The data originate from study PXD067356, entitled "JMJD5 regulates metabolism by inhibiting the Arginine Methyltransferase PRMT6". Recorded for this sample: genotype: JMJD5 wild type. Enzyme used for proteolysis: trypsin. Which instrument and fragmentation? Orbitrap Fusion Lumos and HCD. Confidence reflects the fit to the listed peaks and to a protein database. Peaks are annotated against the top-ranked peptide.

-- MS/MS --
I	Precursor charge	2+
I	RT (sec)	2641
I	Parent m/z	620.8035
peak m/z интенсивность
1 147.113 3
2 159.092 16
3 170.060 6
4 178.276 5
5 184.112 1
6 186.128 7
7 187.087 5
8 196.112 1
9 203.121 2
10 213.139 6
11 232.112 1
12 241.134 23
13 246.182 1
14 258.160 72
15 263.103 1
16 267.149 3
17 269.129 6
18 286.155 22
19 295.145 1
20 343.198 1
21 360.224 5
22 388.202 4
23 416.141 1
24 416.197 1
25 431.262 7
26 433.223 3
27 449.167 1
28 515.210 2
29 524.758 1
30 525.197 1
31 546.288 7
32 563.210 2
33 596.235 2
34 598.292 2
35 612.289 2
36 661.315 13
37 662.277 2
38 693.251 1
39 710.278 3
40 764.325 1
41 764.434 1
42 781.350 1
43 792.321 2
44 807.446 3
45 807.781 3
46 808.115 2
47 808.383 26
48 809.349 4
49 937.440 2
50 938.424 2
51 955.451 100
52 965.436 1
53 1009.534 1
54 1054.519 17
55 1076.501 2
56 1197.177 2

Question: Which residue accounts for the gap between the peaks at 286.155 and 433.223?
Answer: The peaks are 147.068 apart, matching phenylalanine (F) with residue mass 147.068.

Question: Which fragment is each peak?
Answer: y8 at 955.45, a2 at 258.16, y7 at 808.38, b2 at 286.16, y9 at 1054.52, immonium W at 159.09, y6 at 661.32, y5 at 546.29, y4 at 431.26, y3 at 360.22, y1 at 147.11, b3 at 433.22, internal FF-CO at 267.15, y8-H2O at 937.44, precursor-NH3++ at 612.29, y8-NH3 at 938.42, y2 at 246.18, internal FFDD at 525.20, y3-NH3 at 343.20, internal DDAN at 416.14, internal FF at 295.15, internal FD at 263.10, internal FDDA at 449.17

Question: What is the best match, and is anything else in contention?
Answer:
1) WVFFDDANVK (confidence 99%)

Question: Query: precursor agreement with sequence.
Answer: The expected m/z is 620.8035, making the error 0.0 ppm.

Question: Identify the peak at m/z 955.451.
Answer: For m/z 955.451, the assignment is y8: the last 8 residues (FFDDANVK), charge 1+.

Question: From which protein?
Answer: Ubiquitin carboxyl-terminal hydrolase 53 (USP53, Q70EK8, Homo sapiens), residues 314 to 323.